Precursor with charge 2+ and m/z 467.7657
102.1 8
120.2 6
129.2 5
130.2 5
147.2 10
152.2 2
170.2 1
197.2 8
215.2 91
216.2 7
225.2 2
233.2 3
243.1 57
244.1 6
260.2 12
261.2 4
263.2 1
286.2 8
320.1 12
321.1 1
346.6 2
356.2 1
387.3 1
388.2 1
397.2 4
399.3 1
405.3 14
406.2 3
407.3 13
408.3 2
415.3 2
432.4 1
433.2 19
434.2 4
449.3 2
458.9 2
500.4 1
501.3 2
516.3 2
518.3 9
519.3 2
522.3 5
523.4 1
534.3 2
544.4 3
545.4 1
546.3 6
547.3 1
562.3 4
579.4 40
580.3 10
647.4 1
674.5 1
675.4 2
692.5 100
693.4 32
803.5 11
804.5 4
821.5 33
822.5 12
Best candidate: LEIGDFIK, probability 99%
Elemental formula: C44H71N9O13
Explained intensity: 74%
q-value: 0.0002
Protein's organism: Ruminiclostridium cellulolyticum
Identified fragments:
102.1 8 unassigned
120.2 6 imm. F
129.2 5 y1-H2O
130.2 5 y1-NH3
147.2 10 y1
152.2 2 unassigned
170.2 1 unassigned
197.2 8 unassigned
215.2 91 a2
216.2 7 unassigned
225.2 2 unassigned
233.2 3 unassigned
243.1 57 b2
244.1 6 unassigned
260.2 12 y2
261.2 4 unassigned
263.2 1 unassigned
286.2 8 unassigned
320.1 12 unassigned
321.1 1 unassigned
346.6 2 unassigned
356.2 1 unassigned
387.3 1 unassigned
388.2 1 unassigned
397.2 4 unassigned
399.3 1 unassigned
405.3 14 unassigned
406.2 3 unassigned
407.3 13 y3
408.3 2 y3 iso1
415.3 2 unassigned
432.4 1 unassigned
433.2 19 unassigned
434.2 4 unassigned
449.3 2 unassigned
458.9 2 unassigned
500.4 1 unassigned
501.3 2 unassigned
516.3 2 unassigned
518.3 9 unassigned
519.3 2 unassigned
522.3 5 y4
523.4 1 y4 iso1
534.3 2 unassigned
544.4 3 unassigned
545.4 1 unassigned
546.3 6 unassigned
547.3 1 unassigned
562.3 4 y5-NH3
579.4 40 y5
580.3 10 y5 iso1
647.4 1 unassigned
674.5 1 unassigned
675.4 2 unassigned
692.5 100 y6
693.4 32 y6 iso1
803.5 11 y7-H2O
804.5 4 unassigned
821.5 33 y7
822.5 12 y7 iso1

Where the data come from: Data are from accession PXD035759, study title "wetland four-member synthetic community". Experimental condition: organism: Ruminiclostridium cellulolyticum + Desulfovibrio vulgaris + Methanospirillum hungatei + Methanosaeta concilii; strain: H10 + Hildenborough + JF-1 + GP6; material: cells (quad-culture cell pellet); medium: modified VM medium with 10 g/L cellulose. Enzymatic digestion was performed using trypsin. The measurements used LTQ Orbitrap Elite as the mass spectrometer and HCD for fragmentation. MS2 resolution: low (0.5 m/z tolerance).